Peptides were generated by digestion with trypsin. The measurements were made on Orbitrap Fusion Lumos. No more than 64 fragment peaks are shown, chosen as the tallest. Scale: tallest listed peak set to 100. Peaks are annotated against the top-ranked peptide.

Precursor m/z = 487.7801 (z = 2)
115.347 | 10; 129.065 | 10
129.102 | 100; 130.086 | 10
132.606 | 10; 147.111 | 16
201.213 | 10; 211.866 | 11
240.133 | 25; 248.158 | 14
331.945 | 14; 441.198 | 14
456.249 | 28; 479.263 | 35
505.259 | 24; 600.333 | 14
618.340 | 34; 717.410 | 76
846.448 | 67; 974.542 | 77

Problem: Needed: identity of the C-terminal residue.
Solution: That is lysine (K).

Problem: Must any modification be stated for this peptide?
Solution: No modification to report.

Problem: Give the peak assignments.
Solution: y1 +K = 147.11, y2 +T = 248.16, y4 +EQ = 505.26, y5 +I = 618.34, y6 +V = 717.41, y7 +E = 846.45, y1-H2O = 129.10, y1-NH3 = 130.09, y5-H2O = 600.33, b2-H2O = 240.13, prec-NH3 2+ = 479.26, prec = 974.54

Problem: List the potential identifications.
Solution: KEVIEQTK
Reliability: very strong

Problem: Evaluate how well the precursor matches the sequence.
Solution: By calculation the m/z is 487.7795, which means an error of +1.3 ppm.

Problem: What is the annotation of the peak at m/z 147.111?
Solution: The identity of the m/z 147.111 peak is y1: the last residue (K), charge 1+.